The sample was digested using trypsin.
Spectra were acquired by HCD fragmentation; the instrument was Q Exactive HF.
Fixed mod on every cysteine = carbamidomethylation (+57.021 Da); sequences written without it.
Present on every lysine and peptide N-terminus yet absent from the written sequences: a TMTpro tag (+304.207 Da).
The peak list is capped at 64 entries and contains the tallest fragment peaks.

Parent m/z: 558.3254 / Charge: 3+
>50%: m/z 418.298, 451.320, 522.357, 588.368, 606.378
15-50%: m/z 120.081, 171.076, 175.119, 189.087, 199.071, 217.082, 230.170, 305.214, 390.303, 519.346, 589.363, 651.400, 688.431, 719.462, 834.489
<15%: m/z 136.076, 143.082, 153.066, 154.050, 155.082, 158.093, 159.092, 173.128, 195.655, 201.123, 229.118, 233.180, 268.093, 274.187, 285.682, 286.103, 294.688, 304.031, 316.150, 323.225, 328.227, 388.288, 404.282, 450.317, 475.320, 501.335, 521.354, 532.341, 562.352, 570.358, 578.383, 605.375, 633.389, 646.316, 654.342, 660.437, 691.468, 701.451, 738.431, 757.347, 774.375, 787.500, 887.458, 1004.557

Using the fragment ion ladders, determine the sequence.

Precursor m/z 558.3254, charge 3+, neutral mass 1671.954 Da.

y series, C-terminal end first, starting from the mass of water plus a proton (19.018):
y1 451.320: +432.302 = K(+304.21)
y2 522.357: +71.037 = A
y3 651.400: +129.043 = E
y4 738.431: +87.031 = S
Beyond the last y ion, up to the whole peptide (MH+): 934.53 = an unread stretch

Reading the b ions from the N-terminus, with a proton (1.007) as the start:
b1 418.298: +417.291 = L/I with the terminal +304.21
b2 519.346: +101.048 = T
b3 606.378: +87.032 = S
b4 719.462: +113.084 = L/I
b5 834.489: +115.027 = D

The complement of y 738.431 lies 101.05 from b 834.489: T

Peptide matched to the spectrum: ITSIDTSEAK, computed mass 1671.954 Da. The masses do not tell L from I, so that choice is not read from the ladders.

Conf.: 99%
Assigned peaks: 171.08 int(TS-H2O) | 173.13 int(SI-CO) | 189.09 int(TS) | 199.07 int(DT-H2O) | 201.12 int(SI) | 217.08 int(DT) | 229.12 int(ID) | 305.21 tag ion | 316.15 int(SID) | 390.30 a(1) | 418.30 b(1) | 451.32 y(1) | 501.34 b(2)-H2O | 519.35 b(2) | 522.36 y(2) | 578.38 a(3) | 588.37 b(3)-H2O | 606.38 b(3) | 633.39 y(3)-H2O | 651.40 y(3) | 691.47 a(4) | 701.45 b(4)-H2O | 719.46 b(4) | 738.43 y(4) | 834.49 b(5) | 1004.56 b(7)-H2O